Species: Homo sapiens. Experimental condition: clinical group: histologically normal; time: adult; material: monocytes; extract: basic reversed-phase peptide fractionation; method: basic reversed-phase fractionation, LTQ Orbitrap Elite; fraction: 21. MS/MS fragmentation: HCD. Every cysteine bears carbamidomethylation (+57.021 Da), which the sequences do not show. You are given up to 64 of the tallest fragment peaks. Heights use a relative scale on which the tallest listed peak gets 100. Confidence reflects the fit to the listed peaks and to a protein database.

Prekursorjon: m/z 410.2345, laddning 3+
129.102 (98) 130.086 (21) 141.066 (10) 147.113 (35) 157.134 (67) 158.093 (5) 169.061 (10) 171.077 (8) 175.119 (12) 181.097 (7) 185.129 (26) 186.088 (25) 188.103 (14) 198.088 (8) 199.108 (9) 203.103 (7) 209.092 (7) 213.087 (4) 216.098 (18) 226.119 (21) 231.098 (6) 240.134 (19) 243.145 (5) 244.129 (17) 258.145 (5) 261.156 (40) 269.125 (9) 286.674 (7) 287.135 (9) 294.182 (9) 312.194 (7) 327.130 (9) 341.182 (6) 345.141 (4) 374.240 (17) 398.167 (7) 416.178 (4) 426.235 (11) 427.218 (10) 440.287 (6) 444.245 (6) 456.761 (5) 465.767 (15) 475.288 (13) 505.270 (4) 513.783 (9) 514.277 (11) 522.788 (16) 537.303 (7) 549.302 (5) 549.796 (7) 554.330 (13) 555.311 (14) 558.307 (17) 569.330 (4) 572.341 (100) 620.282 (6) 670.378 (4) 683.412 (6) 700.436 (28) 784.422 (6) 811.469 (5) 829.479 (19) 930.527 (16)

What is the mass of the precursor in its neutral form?
Evaluating 3 × (m/z − 1.00728) gives 1227.682 Da.

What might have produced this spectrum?
1. LANTEKPTLNK	confident

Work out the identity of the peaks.
129.102 is y1-H2O; 130.086 is y1-NH3; 147.113 is y1; 157.134 is a2; 158.093 is AN-CO internal; 181.097 is PT-H2O internal; 185.129 is b2; 186.088 is AN internal; 188.103 is NT-CO internal; 198.088 is NT-H2O internal; 199.108 is PT internal; 203.103 is TE-CO internal; 213.087 is TE-H2O internal; 216.098 is NT internal; 231.098 is TE internal; 240.134 is EK-H2O internal; 243.145 is y2-H2O; 244.129 is y2-NH3; 258.145 is EK internal; 261.156 is y2; 269.125 is ANT-H2O internal; 286.674 is y5^2; 287.135 is ANT internal; 294.182 is PTL-H2O internal; 312.194 is PTL internal; 327.130 is NTE-H2O internal; 345.141 is NTE internal; 374.240 is y3; 416.178 is ANTE internal; 426.235 is PTLN internal; 440.287 is KPTL internal; 456.761 is y8-H2O^2; 465.767 is y8^2; 475.288 is y4; 513.783 is y9-H2O^2; 514.277 is y9-NH3^2; 522.788 is y9^2; 549.302 is y10-H2O^2; 549.796 is y10-NH3^2; 554.330 is y5-H2O; 555.311 is y5-NH3; 558.307 is y10^2; 572.341 is y5; 683.412 is y6-NH3; 700.436 is y6; 811.469 is y7-H2O; 829.479 is y7; 930.527 is y8

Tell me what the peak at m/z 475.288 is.
At m/z 475.288: y4, corresponding to the last 4 residues (TLNK), charge 1+.

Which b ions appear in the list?
b2.

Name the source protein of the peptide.
WAS/WASL-interacting protein family member 1 (WIPF1, O43516), residues 17 to 27.